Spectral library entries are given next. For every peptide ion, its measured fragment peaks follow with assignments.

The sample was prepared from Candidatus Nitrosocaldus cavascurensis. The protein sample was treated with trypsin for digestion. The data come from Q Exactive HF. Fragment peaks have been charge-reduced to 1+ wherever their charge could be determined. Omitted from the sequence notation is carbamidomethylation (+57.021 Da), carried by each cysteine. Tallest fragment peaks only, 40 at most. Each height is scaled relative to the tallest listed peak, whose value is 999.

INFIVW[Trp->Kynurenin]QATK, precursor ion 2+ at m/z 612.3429
86.097 (999) <imm. L/I>
120.081 (123) <imm. F>
129.102 (38) <y1-H2O>
130.086 (35) <y1-NH3>
141.102 (36)
147.113 (41) <y1>
158.964 (46)
183.113 (121)
200.140 (72) <a2>
211.108 (136) <b2-NH3>
228.134 (670) <b2>
233.165 (110) <int(FI-CO)>
234.124 (106) <int(NF-CO)>
248.161 (68) <y2>
261.160 (63) <int(FI)>
262.118 (77) <int(NF)>
290.151 (49) <int(VW[Trp->Kynurenin])>
299.059 (43)
319.140 (43) <int(W[Trp->Kynurenin]Q)>
319.197 (97) <y3>
324.192 (62)
330.181 (117)
355.069 (39)
356.070 (40)
357.066 (103)
358.175 (38) <b3-NH3>
375.203 (334) <b3>
429.245 (35) <y4-H2O>
430.229 (62) <y4-NH3>
443.266 (146)
447.255 (116) <y4>
620.303 (113) <y5-NH3>
637.330 (240) <y5>
672.367 (48)
673.369 (148)
718.386 (47) <y6-H2O>
736.398 (633) <y6>
849.484 (322) <y7>
996.551 (322) <y8>
1110.597 (129) <y9>
Est. probability: 90%